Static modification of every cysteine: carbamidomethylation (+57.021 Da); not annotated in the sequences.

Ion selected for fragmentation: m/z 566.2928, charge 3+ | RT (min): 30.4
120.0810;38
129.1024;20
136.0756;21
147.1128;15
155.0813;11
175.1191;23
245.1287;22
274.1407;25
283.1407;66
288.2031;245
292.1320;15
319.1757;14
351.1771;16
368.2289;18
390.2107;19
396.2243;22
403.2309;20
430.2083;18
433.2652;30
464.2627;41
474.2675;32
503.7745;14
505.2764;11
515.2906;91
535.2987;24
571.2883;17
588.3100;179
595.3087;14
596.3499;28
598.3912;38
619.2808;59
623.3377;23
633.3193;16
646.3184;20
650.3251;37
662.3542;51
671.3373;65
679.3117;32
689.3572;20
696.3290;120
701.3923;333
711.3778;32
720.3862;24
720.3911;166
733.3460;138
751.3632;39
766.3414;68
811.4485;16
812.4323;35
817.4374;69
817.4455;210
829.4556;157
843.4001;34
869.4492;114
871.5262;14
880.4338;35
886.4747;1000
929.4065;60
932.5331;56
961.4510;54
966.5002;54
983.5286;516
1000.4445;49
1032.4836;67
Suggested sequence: AAAHLADTEPPTIFDK
Assignment confidence: 90%
Other possibilities: none found
Modifications: none
Calculated mass: 1695.8468 Da
Precursor mass error: +5.8 ppm
Matched intensity: 12%
Bonds covered: 8 of 15
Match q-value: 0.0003
Protein match: Uncharacterized protein (CHLRE_06g273000v5, A8HVN9)
Location: 10-25
Matched peaks:
147.1128 → y1 +K
623.3377 → y5
720.3911 → y6 +P
817.4455 → y7 +P
351.1771 → b4
464.2627 → b5 +L
535.2987 → b6 +A
650.3251 → b7 +D
129.1024 → y1-H2O
120.0810 → imm. F
Likely also present: FPGQLNADLR (2+), giving y1 175.1191, b2 245.1287, y2 288.2031, y3 403.2309, b4 430.2083, y4 474.2675, y5 588.3100, y6 701.3923, y7 829.4556, b8 843.4001, y8 886.4747, y9 983.5286

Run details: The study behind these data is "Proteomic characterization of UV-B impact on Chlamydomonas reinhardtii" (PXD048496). Sample from Chlamydomonas reinhardtii. Sample conditions: material: cells, membrane-enriched pellet; treatment: control (UV-B blocked); time: 16 h; medium: High Salt Medium. Digestion of the proteins employed trypsin. Mass spectrometer: Q Exactive HF.